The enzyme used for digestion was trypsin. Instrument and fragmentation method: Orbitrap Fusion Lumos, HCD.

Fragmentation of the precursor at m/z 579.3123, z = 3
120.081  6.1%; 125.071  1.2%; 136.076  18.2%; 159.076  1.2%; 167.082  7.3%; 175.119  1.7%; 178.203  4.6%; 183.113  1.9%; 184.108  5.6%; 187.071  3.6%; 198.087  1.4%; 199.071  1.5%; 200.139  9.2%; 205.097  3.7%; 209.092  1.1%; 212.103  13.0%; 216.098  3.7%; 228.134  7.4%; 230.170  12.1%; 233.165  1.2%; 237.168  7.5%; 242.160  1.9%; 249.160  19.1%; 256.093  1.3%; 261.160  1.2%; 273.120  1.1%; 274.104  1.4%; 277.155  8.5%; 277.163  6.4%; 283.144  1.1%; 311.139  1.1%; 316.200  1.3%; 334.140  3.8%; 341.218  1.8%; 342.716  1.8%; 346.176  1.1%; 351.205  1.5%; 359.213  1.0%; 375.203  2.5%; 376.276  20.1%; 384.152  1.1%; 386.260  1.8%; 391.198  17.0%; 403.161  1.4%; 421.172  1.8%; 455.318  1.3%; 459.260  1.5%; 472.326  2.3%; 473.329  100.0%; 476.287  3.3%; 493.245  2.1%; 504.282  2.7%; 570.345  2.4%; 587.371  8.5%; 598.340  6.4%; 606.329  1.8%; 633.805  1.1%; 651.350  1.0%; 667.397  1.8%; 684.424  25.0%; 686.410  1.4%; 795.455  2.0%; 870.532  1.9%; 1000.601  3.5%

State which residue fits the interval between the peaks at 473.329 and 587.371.
For a gap of 114.042, the match is asparagine (N), with residue mass 114.043.

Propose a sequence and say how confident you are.
YLNIFGESQPNPK(tmt)
Probability: 99%

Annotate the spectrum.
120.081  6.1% imm(F); 125.071  1.2% ?; 136.076  18.2% imm(Y); 159.076  1.2% GE-CO internal; 167.082  7.3% ?; 175.119  1.7% ?; 178.203  4.6% ?; 183.113  1.9% ?; 184.108  5.6% PN-CO internal; 187.071  3.6% GE internal; 198.087  1.4% SQ-H2O internal; 199.071  1.5% ?; 200.139  9.2% LN-CO internal; 205.097  3.7% FG internal; 209.092  1.1% ?; 212.103  13.0% PN internal; 216.098  3.7% SQ internal; 228.134  7.4% LN internal; 230.170  12.1% tag ion; 233.165  1.2% IF-CO internal; 237.168  7.5% y(2)^2; 242.160  1.9% ?; 249.160  19.1% a(2); 256.093  1.3% GES-H2O internal; 261.160  1.2% IF internal; 273.120  1.1% ?; 274.104  1.4% GES internal; 277.155  8.5% b(2); 277.163  6.4% ?; 283.144  1.1% ?; 311.139  1.1% ?; 316.200  1.3% ?; 334.140  3.8% FGE internal; 341.218  1.8% LNI internal; 342.716  1.8% y(4)^2; 346.176  1.1% ?; 351.205  1.5% ?; 359.213  1.0% ?; 375.203  2.5% NIF internal; 376.276  20.1% y(1); 384.152  1.1% ?; 386.260  1.8% ?; 391.198  17.0% b(3); 403.161  1.4% ?; 421.172  1.8% FGES internal; 455.318  1.3% y(2)-H2O; 459.260  1.5% ?; 472.326  2.3% ?; 473.329  100.0% y(2); 476.287  3.3% a(4); 493.245  2.1% ?; 504.282  2.7% b(4); 570.345  2.4% y(3)-NH3; 587.371  8.5% y(3); 598.340  6.4% ?; 606.329  1.8% ?; 633.805  1.1% ?; 651.350  1.0% b(5); 667.397  1.8% y(4)-NH3; 684.424  25.0% y(4); 686.410  1.4% ?; 795.455  2.0% y(5)-NH3; 870.532  1.9% ?; 1000.601  3.5% ?

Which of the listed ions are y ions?
y1, y2, y3 and y4.